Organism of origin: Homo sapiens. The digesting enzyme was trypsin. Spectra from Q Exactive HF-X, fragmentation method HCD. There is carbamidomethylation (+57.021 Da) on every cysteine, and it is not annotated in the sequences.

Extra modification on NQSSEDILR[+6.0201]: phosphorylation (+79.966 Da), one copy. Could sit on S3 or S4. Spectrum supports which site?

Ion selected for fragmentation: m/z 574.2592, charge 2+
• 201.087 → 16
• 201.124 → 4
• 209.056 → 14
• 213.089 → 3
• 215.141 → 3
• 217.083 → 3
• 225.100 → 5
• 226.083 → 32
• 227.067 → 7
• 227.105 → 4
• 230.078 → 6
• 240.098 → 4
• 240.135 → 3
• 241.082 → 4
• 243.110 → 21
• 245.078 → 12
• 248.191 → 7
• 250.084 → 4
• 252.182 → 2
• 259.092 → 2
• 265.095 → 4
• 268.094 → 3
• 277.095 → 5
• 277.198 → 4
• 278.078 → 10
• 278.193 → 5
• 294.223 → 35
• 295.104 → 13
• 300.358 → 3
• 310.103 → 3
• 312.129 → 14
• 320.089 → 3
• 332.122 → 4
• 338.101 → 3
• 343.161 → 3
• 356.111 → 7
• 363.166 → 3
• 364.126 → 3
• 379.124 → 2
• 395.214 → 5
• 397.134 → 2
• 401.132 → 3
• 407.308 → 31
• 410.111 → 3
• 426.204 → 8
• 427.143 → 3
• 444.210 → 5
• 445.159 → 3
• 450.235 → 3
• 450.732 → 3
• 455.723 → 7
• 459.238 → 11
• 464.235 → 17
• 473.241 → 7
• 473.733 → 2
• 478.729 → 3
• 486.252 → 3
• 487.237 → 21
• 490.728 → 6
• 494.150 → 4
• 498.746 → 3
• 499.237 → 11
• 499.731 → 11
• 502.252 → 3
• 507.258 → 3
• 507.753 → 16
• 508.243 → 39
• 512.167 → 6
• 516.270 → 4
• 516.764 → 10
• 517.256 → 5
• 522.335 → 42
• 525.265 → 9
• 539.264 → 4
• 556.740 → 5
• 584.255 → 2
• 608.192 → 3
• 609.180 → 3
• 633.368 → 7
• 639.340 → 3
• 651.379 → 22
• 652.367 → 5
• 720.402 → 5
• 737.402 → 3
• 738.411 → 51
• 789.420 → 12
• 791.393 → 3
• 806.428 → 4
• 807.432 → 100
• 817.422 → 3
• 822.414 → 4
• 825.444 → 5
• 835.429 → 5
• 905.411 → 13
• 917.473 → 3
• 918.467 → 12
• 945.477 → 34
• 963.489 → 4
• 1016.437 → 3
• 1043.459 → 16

The modification must be on S3, not on S4, to fit b3 at 410.111 and y6 at 738.411. The modification is on S3: NQS[+79.9663]SEDILR[+6.0201].

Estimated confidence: confident
Explained peaks: y2 (294.223) | y3 (407.308) | y4 (522.335) | y5 (651.379) | y6 (738.411) | y7 (905.411) | b2 (243.110) | b3 (410.111) | y2-NH3 (277.198) | y5-H2O (633.368) | y6-H2O (720.402) | y7-H3PO4 (807.432) | y8-NH3 (1016.437) | b2-H2O (225.100) | b2-NH3 (226.083) | b3-H3PO4 (312.129) | internal SE (217.083) | internal ED-H2O (227.067) | internal ED (245.078)